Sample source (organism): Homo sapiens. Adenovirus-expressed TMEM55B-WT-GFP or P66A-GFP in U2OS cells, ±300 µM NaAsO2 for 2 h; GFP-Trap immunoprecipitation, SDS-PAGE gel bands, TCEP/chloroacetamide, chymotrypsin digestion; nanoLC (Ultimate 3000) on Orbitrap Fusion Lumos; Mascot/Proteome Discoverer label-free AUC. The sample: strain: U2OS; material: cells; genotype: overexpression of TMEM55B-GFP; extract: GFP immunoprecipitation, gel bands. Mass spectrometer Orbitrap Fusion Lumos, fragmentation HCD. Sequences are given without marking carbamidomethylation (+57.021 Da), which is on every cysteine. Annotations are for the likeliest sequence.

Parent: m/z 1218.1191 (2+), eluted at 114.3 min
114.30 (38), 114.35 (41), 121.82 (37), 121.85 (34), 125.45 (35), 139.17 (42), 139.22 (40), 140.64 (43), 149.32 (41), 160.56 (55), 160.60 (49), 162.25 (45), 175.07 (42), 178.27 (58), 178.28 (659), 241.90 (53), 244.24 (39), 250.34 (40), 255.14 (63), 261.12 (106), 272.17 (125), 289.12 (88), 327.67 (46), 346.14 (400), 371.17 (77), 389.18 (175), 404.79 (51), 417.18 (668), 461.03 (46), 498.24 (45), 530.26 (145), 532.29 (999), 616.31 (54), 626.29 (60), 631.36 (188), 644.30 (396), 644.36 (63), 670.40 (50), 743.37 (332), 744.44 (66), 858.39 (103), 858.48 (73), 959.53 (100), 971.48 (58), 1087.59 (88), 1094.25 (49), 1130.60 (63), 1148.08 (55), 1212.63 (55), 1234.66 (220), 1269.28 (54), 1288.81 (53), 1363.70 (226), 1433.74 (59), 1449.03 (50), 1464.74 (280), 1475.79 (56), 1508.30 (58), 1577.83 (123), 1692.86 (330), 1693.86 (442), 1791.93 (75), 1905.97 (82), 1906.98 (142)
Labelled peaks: 272.17 -> y2; 532.29 -> y4; 631.36 -> y5; 744.44 -> y6; 858.48 -> y7; 959.53 -> y8; 1087.59 -> y9; 1234.66 -> y10; 1363.70 -> y11; 1464.74 -> y12; 1577.83 -> y13; 1692.86 -> y14; 1791.93 -> y15; 1905.97 -> y16; 289.12 -> b2; 346.14 -> b3; 417.18 -> b4; 530.26 -> b5; 644.30 -> b6; 743.37 -> b7; 858.39 -> b8; 971.48 -> b9; 255.14 -> y2-NH3; 626.29 -> b6-H2O; 261.12 -> a2; 389.18 -> a4; 616.31 -> a6; 1693.86 -> y14 13C; 1906.98 -> y16 13C
Candidate peptides: {"[+26.0157]-FDGALNVDLTEFQTNLVPYPR": "fairly high, 90%"}
Modified residues: an acetaldehyde adduct on the N-terminus | Intensity explained: 73% | Cleavages seen: 17 of 20 | Measured neutral mass: 2434.224 Da | Order not fixed by the main ion series: F1-D2, P18-Y19, P20-R21